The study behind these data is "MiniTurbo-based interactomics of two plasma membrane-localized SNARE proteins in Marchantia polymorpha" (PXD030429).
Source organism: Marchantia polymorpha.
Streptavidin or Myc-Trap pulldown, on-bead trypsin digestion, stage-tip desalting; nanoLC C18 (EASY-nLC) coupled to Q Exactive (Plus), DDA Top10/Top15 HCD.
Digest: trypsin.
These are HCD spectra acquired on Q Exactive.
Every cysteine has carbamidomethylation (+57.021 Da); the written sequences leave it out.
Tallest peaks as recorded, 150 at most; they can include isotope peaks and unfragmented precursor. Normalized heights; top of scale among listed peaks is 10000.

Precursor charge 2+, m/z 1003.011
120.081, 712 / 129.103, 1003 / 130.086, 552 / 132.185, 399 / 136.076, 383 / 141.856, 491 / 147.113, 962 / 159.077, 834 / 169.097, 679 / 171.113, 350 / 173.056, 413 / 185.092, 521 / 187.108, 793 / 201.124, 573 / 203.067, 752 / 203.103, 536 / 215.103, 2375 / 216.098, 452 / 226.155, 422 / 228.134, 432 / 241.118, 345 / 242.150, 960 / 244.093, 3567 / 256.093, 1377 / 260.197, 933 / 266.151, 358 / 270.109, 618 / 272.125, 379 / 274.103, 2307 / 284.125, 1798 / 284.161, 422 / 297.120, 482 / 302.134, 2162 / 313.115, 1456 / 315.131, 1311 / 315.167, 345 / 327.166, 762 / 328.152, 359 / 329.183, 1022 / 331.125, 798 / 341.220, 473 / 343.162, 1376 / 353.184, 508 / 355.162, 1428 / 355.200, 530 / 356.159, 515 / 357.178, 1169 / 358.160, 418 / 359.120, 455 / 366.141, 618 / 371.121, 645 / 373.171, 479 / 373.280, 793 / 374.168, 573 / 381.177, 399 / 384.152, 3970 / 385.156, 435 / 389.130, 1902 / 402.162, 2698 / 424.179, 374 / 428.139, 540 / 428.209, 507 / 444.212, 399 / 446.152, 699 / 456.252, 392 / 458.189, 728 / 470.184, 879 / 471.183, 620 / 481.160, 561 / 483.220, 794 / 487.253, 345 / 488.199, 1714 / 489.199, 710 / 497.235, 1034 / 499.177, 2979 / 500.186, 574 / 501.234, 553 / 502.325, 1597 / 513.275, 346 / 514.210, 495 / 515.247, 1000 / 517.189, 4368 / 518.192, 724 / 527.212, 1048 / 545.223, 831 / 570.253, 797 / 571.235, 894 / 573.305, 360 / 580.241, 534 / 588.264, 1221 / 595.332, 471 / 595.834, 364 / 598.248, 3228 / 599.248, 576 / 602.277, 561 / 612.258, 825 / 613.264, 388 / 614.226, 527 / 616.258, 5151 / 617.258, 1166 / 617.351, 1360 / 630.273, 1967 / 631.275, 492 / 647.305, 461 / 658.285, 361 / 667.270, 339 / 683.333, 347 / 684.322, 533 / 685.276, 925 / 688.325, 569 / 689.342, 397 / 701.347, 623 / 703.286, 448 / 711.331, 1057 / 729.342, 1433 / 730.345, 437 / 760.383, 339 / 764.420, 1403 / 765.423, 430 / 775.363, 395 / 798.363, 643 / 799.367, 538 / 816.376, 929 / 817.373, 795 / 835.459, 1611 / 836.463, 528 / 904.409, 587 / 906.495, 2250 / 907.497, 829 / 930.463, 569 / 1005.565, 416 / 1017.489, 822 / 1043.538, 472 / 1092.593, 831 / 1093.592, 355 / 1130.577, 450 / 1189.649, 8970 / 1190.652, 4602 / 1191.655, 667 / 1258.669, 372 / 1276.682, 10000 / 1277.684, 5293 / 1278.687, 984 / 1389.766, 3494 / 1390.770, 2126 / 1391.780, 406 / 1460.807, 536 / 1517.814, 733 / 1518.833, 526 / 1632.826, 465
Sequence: VDSADGAISPSVAAFDELLK, probability 99%
Formula: C88H141N21O32 | Calculated mass: 2004.0052 Da | Bonds covered: 18 of 19 | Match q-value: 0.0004 | Source protein: C-CAP/cofactor C-like domain-containing protein (AXG93_613s1030, A0A176VNS2) | Location: 54-73 | Neutral mass: 2004.007 Da
Matched peaks:
1276.682: y_12
1189.649: y_11
1277.684: y_12+i
616.258: b_7
1190.652: y_11+i
244.093: int(ADG)
1389.766: y_13
598.248: b_7-H2O
215.103: b_2
274.103: int(DSA)
906.495: y_8
302.134: b_3
1390.770: y_13+i
389.130: int(DSAD)
284.125: b_3-H2O
488.199: b_5
835.459: y_7
502.325: y_4
729.342: b_8
355.162: b_4-H2O
764.420: y_6
256.093: int(DSA-H2O)
617.351: y_5
315.131: int(ADGA)
588.264: a_7
357.178: int(DGAI)
617.258: b_7+i
711.331: b_8-H2O
527.212: b_6-H2O
329.183: int(GAIS)
129.103: y_1-H2O
1278.687: y_12+2i
147.113: y_1
242.150: int(GAI)
260.197: y_2
816.376: b_9
470.184: b_5-H2O
159.077: int(SA)
545.223: b_6
1092.593: y_10
907.497: y_8+i
331.125: int(SADG)
817.373: b_9+i
187.108: a_2
373.280: y_3
203.067: int(DS)
1517.814: y_15
120.081: imm. F
489.199: b_5+i
1191.655: y_11+2i
798.363: b_9-H2O
701.347: a_8
599.248: b_7-H2O+i
201.124: int(IS)
130.086: y_1-NH3
799.367: b_9-H2O+i
1460.807: y_14
355.200: int(PSVA)
836.463: y_7+i
185.092: int(SP)
373.171: b_4
595.332: y_11^2
730.345: b_8+i
765.423: y_6+i
284.161: int(PSV)
358.160: int(DEL)
1005.565: y_9
173.056: int(DG)
1391.780: y_13+2i
272.125: int(SPS)
1258.669: y_12-H2O
595.834: y_11^2+i
573.305: int(PSVAAF)
266.151: int(PSV-H2O)
1093.592: y_10+i
171.113: int(VA)